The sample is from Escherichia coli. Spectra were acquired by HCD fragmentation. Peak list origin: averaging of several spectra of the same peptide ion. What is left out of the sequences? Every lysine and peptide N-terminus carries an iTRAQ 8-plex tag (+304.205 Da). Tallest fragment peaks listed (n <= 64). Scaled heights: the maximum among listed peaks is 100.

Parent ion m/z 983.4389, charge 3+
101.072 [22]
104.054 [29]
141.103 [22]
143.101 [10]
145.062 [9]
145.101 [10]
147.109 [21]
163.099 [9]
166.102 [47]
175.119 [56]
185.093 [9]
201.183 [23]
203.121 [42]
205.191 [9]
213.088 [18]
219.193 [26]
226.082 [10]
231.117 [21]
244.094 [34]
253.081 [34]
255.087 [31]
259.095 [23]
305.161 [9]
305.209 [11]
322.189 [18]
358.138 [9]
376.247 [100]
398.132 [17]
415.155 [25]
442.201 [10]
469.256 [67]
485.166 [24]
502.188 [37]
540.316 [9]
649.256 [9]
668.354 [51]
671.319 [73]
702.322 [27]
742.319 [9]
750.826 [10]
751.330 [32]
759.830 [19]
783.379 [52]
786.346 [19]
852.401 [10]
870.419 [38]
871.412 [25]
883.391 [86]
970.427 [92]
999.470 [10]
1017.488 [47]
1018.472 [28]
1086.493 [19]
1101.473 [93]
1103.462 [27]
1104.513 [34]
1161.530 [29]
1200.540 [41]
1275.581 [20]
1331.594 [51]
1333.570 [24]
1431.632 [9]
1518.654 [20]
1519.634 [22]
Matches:
* AYEN[+0.9840]SFSGNQDVMVMSPDSDFFR | firm, 99%
Modified residues: deamidation on N4
Chemical formula: C121[13C]7H186N31[15N]O44S2
Calculated mass: 2947.2947 Da
Intensity explained: 70%
Protein: Modulator of FtsH protease HflC (hflC, P0ABC3)
Position in protein: 302-324
Peak assignments:
  376.247 b1+
  1101.473 y9+
  970.427 y8+
  883.391 y7+
  671.319 y5+
  469.256 y3+
  175.119 y1+
  783.379 b4+
  1331.594 y11+
  668.354 b3+
  1017.488 b6+
  203.121 int. VM-CO
  1200.540 y10+
  870.419 b5+
  244.094 int. QD
  1104.513 b7+
  104.054 M immonium
  1161.530 b8+
  415.155 int. GNQD
  871.412 b5+ 13C
  1519.634 b11+ 13C
  101.072 Q immonium
  231.117 int. VM
  1518.654 b11+
  1275.581 b9+
  1086.493 b7-H2O+
  786.346 y6+
  322.189 y2+
  213.088 int. PD
  305.209 tag ion
  852.401 b5-H2O+
  442.201 y7++
  999.470 b6-H2O+
  185.093 int. SP
  358.138 int. NQD
  305.161 y2-NH3+
  145.062 int. SG